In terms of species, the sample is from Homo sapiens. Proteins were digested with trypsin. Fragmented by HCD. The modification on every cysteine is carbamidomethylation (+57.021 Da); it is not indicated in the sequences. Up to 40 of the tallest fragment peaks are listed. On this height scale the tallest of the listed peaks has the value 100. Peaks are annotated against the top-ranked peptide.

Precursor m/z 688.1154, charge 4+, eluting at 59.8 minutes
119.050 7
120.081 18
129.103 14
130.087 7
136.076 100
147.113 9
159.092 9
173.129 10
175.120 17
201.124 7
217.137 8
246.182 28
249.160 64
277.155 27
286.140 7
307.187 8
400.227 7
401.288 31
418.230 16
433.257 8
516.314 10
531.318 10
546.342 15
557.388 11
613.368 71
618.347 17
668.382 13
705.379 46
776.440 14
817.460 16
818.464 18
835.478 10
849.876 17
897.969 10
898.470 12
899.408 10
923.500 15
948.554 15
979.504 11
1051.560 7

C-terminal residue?
Arginine, symbol R.

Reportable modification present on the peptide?
No.

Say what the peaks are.
175.120,y1 +R
401.288,y3 +LI
516.314,y4 +D
613.368,y5 +P
307.187,y5(2+)
923.500,y7 +FY
1051.560,y8 +Q
433.257,b3 +RLY
546.342,b4 +I
948.554,b8
817.460,b7-18
173.129,int(SL-28)
201.124,int(SL)
249.160,int(LY-28)
277.155,int(LY)
120.081,immonium F
136.076,immonium Y
159.092,immonium W

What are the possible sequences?
RLYITTSLYSAWDKQFYPDLIR (confidence 0.99)

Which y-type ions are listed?
y1, y3, y4, y5, y7 and y8.

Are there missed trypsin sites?
2 skipped, after R1 and K14.

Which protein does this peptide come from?
Methanethiol oxidase (SELENBP1, Q13228), residues 398 to 419.

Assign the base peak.
The signal at m/z 136.076 is annotated immonium Y: the immonium ion of tyrosine.